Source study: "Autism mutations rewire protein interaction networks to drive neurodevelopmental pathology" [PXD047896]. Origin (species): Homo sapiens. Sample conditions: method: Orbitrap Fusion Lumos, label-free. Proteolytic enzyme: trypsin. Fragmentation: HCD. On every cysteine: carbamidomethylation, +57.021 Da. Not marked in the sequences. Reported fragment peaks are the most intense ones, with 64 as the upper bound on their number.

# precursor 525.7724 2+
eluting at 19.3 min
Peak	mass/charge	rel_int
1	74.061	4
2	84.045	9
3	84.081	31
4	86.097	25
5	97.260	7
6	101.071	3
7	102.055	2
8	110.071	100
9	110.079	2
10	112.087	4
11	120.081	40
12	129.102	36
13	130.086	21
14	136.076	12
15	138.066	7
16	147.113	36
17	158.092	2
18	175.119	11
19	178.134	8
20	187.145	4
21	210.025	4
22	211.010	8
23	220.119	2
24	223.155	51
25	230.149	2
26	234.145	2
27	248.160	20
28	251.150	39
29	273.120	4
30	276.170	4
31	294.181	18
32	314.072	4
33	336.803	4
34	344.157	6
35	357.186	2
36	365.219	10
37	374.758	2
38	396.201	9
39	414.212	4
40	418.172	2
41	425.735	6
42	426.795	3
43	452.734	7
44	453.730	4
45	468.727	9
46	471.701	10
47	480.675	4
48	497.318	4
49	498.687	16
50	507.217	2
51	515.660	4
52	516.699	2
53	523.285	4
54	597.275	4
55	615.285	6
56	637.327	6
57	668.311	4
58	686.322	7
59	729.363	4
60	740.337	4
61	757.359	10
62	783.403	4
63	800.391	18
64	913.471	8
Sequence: HLYNSAAFK (firm)
Modifications: none; Molecular formula: C49H71N13O13; Calculated monoisotopic mass: 1049.5294 Da; Bonds covered: 8 of 8; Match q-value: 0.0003
Annotated peaks: 110.07 = Imm-H, 223.16 = a2, 120.08 = Imm-F, 251.15 = b2, 147.11 = y1, 129.10 = y1-H2O, 84.08 = Imm-K-NH3, 86.10 = Imm-L/I, 130.09 = y1-NH3, 800.39 = y7, 294.18 = y2, 136.08 = Imm-Y, 757.36 = b7, 365.22 = y3, 396.20 = b3-H2O, 913.47 = y8, 686.32 = b6, 615.29 = b5, 344.16 = NSAA internal, 637.33 = y6, 273.12 = NSA internal, 523.29 = y5, 729.36 = a7, 414.21 = b3, 276.17 = y2-H2O, 597.28 = b5-H2O, 668.31 = b6-H2O, 740.34 = b7-NH3